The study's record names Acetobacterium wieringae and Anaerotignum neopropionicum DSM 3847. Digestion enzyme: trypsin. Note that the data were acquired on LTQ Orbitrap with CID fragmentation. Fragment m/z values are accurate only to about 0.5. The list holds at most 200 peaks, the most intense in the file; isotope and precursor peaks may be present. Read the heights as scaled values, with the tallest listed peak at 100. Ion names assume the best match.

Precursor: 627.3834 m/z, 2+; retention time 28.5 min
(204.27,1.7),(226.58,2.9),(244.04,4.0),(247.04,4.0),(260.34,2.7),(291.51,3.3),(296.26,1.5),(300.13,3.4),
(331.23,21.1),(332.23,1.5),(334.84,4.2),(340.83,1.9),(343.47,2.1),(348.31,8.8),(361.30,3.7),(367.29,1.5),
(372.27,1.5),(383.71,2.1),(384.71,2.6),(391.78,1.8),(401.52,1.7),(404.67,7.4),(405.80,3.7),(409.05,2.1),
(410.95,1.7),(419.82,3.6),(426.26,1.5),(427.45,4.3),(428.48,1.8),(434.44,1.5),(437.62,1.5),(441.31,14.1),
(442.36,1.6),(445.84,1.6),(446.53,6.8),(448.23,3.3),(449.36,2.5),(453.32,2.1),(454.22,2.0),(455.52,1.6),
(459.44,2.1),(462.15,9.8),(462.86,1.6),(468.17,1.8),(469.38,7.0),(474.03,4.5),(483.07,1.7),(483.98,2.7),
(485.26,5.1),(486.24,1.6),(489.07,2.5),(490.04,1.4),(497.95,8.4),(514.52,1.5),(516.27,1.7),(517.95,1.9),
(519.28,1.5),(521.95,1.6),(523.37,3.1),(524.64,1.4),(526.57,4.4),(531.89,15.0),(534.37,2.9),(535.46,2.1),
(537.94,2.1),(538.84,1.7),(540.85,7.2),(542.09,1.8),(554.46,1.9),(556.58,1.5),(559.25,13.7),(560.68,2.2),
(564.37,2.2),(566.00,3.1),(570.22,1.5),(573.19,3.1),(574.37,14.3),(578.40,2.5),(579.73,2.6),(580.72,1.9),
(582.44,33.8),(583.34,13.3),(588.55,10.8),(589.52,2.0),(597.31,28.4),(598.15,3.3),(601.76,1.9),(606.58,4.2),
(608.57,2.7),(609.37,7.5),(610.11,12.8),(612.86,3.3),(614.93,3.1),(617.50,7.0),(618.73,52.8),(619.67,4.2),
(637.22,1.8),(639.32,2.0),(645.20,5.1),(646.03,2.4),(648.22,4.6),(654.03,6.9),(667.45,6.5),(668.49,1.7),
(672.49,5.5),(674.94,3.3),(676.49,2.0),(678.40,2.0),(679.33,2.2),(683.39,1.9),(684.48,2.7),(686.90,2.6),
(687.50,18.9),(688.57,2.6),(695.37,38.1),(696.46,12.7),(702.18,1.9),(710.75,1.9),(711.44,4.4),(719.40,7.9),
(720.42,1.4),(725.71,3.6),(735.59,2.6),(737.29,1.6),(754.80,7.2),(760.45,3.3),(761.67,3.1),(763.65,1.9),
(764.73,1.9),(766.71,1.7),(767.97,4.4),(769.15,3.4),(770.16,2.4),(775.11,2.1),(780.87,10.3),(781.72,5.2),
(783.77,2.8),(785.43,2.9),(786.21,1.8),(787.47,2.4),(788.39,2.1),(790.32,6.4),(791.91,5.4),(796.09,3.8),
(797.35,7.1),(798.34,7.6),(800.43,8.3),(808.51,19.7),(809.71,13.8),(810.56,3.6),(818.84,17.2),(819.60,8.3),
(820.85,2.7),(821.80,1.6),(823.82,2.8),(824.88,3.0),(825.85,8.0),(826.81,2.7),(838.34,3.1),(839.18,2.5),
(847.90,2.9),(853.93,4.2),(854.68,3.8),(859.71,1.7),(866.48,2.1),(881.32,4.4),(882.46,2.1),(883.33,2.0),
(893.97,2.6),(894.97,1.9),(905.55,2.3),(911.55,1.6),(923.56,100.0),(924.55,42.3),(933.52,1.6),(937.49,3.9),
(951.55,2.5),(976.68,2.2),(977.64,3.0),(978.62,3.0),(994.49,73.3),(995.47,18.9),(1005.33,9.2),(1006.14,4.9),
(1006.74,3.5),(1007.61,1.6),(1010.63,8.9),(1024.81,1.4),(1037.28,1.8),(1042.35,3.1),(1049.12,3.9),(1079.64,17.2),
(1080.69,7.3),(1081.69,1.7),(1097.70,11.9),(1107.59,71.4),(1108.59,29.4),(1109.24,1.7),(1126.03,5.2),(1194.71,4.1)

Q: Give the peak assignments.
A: 260.34 y2 +IK; 331.23 y3 +A; 559.25 y5 +LD; 672.49 y6 +I; 785.43 y7 +L; 1010.63 y9 +PQ; 1097.70 y10 +S; 469.38 b4; 582.44 b5 +L; 695.37 b6 +I; 348.31 b6^2+; 808.51 b7 +L; 923.56 b8 +D; 994.49 b9 +A; 497.95 b9^2+; 1107.59 b10 +I; 564.37 b5-18; 678.40 b6-17; 905.55 b8-18; 441.31 a4; 1079.64 y10-18 or a10; 618.73 parent-18^2+; 583.34 b5 13C; 696.46 b6 13C; 924.55 b8 13C; 995.47 b9 13C; 1108.59 b10 13C

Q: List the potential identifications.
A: RSPQLILDAIK
P(correct): 99%
Not ruled out: none